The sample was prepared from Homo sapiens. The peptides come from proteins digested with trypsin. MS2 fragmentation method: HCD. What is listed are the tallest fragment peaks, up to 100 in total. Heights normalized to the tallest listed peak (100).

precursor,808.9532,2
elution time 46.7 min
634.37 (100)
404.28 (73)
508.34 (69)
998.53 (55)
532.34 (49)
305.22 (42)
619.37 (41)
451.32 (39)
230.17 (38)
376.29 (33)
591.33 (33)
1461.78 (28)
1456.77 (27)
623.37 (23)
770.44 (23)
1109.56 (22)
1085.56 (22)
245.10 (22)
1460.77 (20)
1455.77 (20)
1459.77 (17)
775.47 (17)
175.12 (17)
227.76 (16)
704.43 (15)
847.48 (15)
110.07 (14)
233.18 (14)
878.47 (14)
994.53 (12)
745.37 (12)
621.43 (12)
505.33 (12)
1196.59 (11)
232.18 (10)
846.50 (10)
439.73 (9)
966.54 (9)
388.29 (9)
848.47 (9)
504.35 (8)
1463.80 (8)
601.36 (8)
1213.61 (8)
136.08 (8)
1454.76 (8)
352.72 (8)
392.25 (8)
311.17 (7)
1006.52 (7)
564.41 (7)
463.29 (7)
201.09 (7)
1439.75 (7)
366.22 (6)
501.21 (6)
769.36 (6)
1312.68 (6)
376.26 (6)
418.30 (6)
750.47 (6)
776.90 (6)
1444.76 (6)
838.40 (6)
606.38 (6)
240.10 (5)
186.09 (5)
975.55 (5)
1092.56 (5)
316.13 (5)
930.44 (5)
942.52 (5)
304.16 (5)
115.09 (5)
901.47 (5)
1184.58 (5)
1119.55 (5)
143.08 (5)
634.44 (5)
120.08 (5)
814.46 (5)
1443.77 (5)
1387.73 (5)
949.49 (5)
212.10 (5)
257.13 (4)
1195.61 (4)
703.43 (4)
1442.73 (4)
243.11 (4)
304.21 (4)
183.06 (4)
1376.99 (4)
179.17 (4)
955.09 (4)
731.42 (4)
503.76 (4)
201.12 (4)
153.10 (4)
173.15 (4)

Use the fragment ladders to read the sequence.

Precursor (2+) at m/z 808.9532: neutral mass 1615.892 Da.

y ladder, starting at 19.018 for water plus a proton, read from the C-terminus:
y1 451.32: +432.30 = K(+304.21)
y2 508.34: +57.02 = G
y3 623.37: +115.03 = D
y4 770.44: +147.07 = F
y5 901.47: +131.03 = M
y6 998.53: +97.06 = P
y7 1085.56: +87.03 = S
y8 1213.61: +128.05 = Q
Delta mass, final y ion to intact peptide (MH+): 403.29 = V with the terminal +304.21

We read the b series from the N-terminus, starting from a proton (1.007):
b1 404.28: +403.27 = V with the terminal +304.21
b2 532.34: +128.06 = Q
b3 619.37: +87.03 = S
b ion 994.53: +375.16 = an open gap
b ion 1109.56: +115.03 = D
Subtracting water and the last b ion from MH+: 489.33 = a gap, perhaps G + K(+304.21)

With a calculated mass of 1615.889 Da, [TMTpro]-VQSPMFDGK[TMTpro] is the matched peptide.

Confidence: 99%
What each peak is: 120.08 imm F, 305.22 tag ion, 316.13 SPM internal, 376.29 a1, 404.28 b1, 451.32 y1, 504.35 a2, 508.34 y2, 532.34 b2, 601.36 b3-H2O, 619.37 b3, 623.37 y3, 770.44 y4, 901.47 y5, 966.54 a6, 994.53 b6, 998.53 y6, 1085.56 y7, 1109.56 b7, 1195.61 y8-H2O, 1196.59 y8-NH3, 1213.61 y8